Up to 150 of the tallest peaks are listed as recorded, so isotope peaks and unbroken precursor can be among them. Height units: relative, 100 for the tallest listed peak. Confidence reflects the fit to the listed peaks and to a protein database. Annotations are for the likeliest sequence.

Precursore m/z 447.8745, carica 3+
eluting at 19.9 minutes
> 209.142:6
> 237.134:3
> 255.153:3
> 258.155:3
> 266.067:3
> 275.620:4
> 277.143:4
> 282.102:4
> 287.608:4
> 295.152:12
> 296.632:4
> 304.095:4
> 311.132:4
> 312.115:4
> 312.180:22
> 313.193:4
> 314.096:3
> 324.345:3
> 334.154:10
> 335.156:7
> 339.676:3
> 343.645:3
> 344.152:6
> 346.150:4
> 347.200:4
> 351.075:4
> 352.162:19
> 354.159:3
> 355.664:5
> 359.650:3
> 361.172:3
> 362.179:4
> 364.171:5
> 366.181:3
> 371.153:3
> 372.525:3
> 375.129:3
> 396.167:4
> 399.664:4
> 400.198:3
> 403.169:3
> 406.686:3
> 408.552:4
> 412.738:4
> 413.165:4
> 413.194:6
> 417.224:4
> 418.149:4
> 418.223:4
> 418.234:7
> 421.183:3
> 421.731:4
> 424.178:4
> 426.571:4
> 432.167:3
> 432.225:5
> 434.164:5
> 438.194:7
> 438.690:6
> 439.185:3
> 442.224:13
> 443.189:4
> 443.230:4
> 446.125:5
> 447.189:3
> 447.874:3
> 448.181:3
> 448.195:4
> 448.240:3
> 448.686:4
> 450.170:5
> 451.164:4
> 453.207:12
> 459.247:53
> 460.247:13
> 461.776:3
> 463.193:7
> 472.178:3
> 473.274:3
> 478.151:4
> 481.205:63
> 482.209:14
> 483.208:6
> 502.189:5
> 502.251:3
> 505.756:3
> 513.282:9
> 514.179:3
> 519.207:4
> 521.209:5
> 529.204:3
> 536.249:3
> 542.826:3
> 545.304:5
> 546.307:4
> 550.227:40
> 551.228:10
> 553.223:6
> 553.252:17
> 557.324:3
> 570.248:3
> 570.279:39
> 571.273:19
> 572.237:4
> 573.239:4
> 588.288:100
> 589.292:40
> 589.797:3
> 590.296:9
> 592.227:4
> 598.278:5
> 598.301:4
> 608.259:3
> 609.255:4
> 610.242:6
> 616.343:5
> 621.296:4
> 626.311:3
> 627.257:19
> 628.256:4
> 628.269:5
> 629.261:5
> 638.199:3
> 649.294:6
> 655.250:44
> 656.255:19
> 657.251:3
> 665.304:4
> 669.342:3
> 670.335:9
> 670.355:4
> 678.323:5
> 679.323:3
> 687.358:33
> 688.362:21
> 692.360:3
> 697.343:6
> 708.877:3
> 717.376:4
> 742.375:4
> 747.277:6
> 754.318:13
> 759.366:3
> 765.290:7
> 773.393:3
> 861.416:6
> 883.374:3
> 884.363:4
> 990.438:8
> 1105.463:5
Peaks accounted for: 588.288: y4, 481.205: b4, 459.247: y3, 655.250: b5, 589.292: y4 13C, 570.279: y4-H2O, 687.358: y5, 312.180: y2, 688.362: y5 13C, 656.255: b5 13C, 627.257: a5, 352.162: b3, 482.209: b4 13C, 460.247: y3 13C, 442.224: y3-NH3, 754.318: b6, 453.207: a4, 295.152: y2-NH3, 334.154: b3-H2O, 590.296: y4 13C2, 670.335: y5-NH3, 990.438: y7, 463.193: b4-H2O, 209.142: a2, 861.416: y6, 1105.463: y8, 304.095: internal-EC[+71.0371], 443.230: y3-NH3 13C, 628.256: a5 13C, 669.342: y5-H2O, 237.134: b2, 883.374: b7, 447.874: precursor+++
Proposed sequence: HVDEC[+71.0371]VEFHR, probability 0.99
Mods: propionamide on C5; Formula: C57H84N18O18S; Calculated monoisotopic mass: 1340.5932 Da; Precursor error: +6.3 ppm; Matched intensity: 54%; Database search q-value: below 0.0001; Observed mass: 1340.602 Da; Cleavage: one end was not made by the enzyme; Order not fixed by the main ion series: H1-V2, H9-R10

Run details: Source species: Homo sapiens. The sample: material: cerebral cortex; clinical group: chronic traumatic encephalopathy; extract: sarkosyl-insoluble fraction. The sample was digested using trypsin. The peptides were measured on timsTOF Pro.